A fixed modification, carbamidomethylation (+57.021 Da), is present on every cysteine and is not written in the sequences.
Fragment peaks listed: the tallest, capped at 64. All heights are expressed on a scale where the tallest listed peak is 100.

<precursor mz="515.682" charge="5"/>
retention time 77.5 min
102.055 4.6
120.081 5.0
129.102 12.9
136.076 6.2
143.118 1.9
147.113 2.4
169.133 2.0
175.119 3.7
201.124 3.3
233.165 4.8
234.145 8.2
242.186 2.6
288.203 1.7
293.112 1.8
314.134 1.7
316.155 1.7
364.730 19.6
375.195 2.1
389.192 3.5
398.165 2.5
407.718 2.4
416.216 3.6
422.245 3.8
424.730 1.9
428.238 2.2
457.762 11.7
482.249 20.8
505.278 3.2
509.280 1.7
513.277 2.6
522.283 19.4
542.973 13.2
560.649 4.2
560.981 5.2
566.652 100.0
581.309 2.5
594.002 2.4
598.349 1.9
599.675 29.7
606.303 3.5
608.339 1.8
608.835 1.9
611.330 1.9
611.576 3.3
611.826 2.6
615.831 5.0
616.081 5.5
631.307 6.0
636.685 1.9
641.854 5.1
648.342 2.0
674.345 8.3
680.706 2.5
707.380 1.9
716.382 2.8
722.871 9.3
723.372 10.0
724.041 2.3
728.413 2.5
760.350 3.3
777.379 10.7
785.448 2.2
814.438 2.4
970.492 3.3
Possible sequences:
  LKYENEVALRQSVEADINGLRR isolated at M+1: very likely
Monoisotopic mass: 2572.3721 Da
Intensity explained: 61%
Species: Homo sapiens
Observed mass: 2573.374 Da (M+1 peak)
Peak labels: y1 at 175.119, y6++ at 364.730, y7++ at 422.245, y8++ at 457.762, y9++ at 522.283, y13+++ at 505.278, y14+++ at 542.973, y15+++ at 566.652, y16+++ at 599.675, y18+++ at 680.706, b2 at 242.186, b5 at 648.342, b6 at 777.379, b6++ at 389.192, b10++ at 608.835, b12++ at 716.382, y9-H2O++ at 513.277, b5-NH3 at 631.307, b5-NH3++ at 316.155, b6-NH3 at 760.350, b12-H2O++ at 707.380, int. YE at 293.112, E immonium at 102.055, Y immonium at 136.076

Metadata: The sample derives from Homo sapiens. Recorded for this sample: material: cultured breast cancer cells. Protease: trypsin. Fragment ions were generated by HCD.